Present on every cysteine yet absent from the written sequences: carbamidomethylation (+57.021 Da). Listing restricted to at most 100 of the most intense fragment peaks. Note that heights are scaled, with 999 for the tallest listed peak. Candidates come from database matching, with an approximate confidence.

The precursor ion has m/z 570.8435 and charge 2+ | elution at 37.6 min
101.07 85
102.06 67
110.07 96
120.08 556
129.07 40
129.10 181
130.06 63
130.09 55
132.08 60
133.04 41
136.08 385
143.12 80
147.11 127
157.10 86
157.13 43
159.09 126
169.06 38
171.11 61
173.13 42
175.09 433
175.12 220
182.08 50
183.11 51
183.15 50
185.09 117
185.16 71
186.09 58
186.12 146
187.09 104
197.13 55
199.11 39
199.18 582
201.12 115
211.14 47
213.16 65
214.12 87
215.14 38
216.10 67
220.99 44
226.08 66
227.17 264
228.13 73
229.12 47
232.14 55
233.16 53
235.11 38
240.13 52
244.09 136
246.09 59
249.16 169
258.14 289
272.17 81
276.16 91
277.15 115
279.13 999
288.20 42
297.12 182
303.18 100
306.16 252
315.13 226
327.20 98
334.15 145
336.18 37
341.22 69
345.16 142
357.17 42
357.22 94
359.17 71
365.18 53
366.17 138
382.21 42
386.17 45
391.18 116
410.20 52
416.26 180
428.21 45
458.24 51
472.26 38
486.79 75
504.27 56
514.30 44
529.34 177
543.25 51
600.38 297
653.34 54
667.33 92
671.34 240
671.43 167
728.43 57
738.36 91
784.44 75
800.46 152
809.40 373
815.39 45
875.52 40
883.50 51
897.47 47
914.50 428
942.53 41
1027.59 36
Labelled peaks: y1 175.12 | y2 232.14 | y3 303.18 | y4 416.26 | y5 529.34 | y6 600.38 | y8 800.46 | y9 914.50 | y10 1027.59 | y10(2+) 514.30 | b2 227.17 | b3 341.22 | y9-NH3 897.47 | a2 199.18 | NEA-H2O internal 297.12 | NEA internal 315.13 | LNE internal 357.17 | NEAA internal 386.17 | LNEA internal 428.21 | imm E 102.06
Candidate: LLNEAAILAGR 0.99
PTMs: none
Molecular formula: C50H89N15O15
Share of listed intensity explained: 27%
Bond coverage: 9 of 10
Neutral mass: 1139.672 Da
Specificity: one end was not made by the enzyme
Order not shown by the fragments: E4-A5

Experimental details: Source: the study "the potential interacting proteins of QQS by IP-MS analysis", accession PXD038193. Organism of origin: Arabidopsis thaliana. Recorded for this sample: material: anthers; time: flower stage 12-15; genotype: QQS overexpression (35S:QQS-Flag); extract: anti-FLAG immunoprecipitation. The peptides result from digestion with trypsin. Precursors were fragmented using HCD; instrument: LTQ.